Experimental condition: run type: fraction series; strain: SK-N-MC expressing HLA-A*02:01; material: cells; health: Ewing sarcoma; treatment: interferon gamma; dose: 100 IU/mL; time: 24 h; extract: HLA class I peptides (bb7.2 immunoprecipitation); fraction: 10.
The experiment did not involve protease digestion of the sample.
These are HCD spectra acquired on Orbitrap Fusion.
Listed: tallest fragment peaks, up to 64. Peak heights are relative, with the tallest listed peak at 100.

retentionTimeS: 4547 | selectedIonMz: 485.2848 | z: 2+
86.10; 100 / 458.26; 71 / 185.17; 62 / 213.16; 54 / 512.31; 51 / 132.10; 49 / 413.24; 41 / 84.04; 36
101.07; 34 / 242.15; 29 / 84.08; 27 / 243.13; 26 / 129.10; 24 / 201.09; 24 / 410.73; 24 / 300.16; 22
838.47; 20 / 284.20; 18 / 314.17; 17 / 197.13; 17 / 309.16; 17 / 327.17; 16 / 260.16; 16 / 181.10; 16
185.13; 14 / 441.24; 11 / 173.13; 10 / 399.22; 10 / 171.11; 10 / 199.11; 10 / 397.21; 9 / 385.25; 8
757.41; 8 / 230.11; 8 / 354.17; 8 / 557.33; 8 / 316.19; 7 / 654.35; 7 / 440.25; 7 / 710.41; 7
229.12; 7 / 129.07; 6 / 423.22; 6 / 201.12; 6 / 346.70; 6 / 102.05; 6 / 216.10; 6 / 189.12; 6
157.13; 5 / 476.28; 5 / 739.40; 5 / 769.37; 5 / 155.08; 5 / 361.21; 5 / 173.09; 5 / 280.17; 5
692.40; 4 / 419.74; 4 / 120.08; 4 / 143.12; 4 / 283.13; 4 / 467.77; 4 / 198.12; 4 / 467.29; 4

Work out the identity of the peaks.
84.04 [imm(E-H2O)] | 86.10 [imm(L/I)] | 101.07 [imm(Q)] | 102.05 [imm(E)] | 132.10 [y1] | 157.13 [internal LA-CO] | 171.11 [internal PT-CO] | 173.09 [internal AE-CO] | 181.10 [internal PT-H2O] | 185.13 [internal LA] | 185.17 [a2] | 197.13 [internal VP] | 199.11 [internal PT] | 201.09 [internal AE] | 201.12 [internal EV-CO] | 213.16 [b2] | 229.12 [internal EV] | 230.11 [internal TQ] | 242.15 [y2-H2O] | 243.13 [y2-NH3] | 260.16 [y2] | 284.20 [b3] | 300.16 [internal AEV] | 309.16 [internal PTQ-H2O] | 314.17 [internal LAE] | 327.17 [internal PTQ] | 361.21 [y3] | 385.25 [a4] | 397.21 [internal AEVP] | 413.24 [b4] | 440.25 [y4-H2O] | 441.24 [y4-NH3] | 458.26 [y4] | 476.28 [precursor-H2O^2] | 512.31 [b5] | 557.33 [y5] | 692.40 [b7-H2O] | 710.41 [b7] | 739.40 [y7-H2O] | 757.41 [y7] | 838.47 [b8]

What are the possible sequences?
VLAEVPTQL (99%)

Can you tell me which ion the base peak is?
The annotation at m/z 86.10 is imm(L/I), which stands for the immonium ion of leucine or isoleucine.

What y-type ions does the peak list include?
y1, y2, y3, y4, y5 and y7.